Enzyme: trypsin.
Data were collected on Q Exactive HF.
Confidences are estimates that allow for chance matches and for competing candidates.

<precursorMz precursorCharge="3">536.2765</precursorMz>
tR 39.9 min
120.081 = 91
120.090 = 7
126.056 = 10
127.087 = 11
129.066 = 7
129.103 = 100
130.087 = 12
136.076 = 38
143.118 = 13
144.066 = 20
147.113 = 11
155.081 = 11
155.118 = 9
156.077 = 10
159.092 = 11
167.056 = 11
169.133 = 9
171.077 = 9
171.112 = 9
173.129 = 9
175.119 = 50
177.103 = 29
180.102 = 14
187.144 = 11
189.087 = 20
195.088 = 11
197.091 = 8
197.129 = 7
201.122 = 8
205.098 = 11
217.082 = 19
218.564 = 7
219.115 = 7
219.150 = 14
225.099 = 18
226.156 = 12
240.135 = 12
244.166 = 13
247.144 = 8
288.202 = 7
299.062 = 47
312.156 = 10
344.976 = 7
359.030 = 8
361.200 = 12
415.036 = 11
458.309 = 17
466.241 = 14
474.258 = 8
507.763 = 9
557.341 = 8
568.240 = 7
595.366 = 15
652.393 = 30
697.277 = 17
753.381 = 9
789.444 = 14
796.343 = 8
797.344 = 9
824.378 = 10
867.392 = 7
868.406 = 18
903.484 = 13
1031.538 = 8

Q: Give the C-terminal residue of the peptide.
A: R, arginine.

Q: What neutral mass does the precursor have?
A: 1605.808 Da = 3 × (m/z − 1.00728).

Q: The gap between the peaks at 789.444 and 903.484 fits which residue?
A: A gap of 114.040 fits asparagine (N), residue mass 114.043.

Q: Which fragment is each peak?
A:
175.119,y1
189.087,a2
217.082,b2
288.202,y2
312.156,b3-H2O
458.309,y4
507.763,y9-NH3^2
595.366,y5
652.393,y6
789.444,y7
903.484,y8
1031.538,y9

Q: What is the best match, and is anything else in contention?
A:
- DTIM(+15.99)VQNHGHAVLR: 0.99

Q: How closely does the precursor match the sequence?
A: Against the calculated m/z of 536.2755, the error is +1.9 ppm.